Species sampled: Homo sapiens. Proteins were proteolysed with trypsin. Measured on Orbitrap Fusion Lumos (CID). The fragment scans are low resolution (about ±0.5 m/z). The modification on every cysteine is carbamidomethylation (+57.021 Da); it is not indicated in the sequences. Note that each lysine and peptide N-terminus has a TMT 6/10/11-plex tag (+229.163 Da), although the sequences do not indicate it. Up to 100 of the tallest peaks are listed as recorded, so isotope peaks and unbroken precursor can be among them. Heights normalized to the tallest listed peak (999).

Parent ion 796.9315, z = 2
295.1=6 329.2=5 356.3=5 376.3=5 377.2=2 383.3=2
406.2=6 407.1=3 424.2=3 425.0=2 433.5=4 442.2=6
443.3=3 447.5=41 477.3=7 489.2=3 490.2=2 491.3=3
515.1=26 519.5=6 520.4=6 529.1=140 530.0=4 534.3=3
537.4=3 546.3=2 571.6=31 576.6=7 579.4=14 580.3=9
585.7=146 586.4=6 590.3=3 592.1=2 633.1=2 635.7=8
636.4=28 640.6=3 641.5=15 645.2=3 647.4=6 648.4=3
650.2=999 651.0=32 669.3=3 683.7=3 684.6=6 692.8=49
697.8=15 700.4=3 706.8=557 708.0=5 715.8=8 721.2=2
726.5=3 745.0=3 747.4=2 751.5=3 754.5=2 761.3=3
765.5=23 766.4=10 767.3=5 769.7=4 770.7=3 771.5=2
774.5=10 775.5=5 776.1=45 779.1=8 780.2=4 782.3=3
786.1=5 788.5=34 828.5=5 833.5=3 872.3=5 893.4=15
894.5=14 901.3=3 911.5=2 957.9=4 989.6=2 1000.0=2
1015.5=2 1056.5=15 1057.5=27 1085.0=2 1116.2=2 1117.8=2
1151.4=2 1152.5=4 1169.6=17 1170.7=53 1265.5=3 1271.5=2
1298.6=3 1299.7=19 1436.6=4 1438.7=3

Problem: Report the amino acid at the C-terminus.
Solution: Tyrosine (Y)

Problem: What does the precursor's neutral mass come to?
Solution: It comes to 1591.848 Da, via (m/z − 1.00728) × 2.

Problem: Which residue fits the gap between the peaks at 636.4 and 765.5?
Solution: Subtraction gives 129.1, which matches the residue mass of glutamate (E) (129.0).

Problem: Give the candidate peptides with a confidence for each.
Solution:
- VLHGEQYLELY [confident, 99%]

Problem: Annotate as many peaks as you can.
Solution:
  529.1 b7++
  585.7 b8++
  636.4 b4
  650.2 b9++
  706.8 b10++
  765.5 b5
  766.4 b5 isotope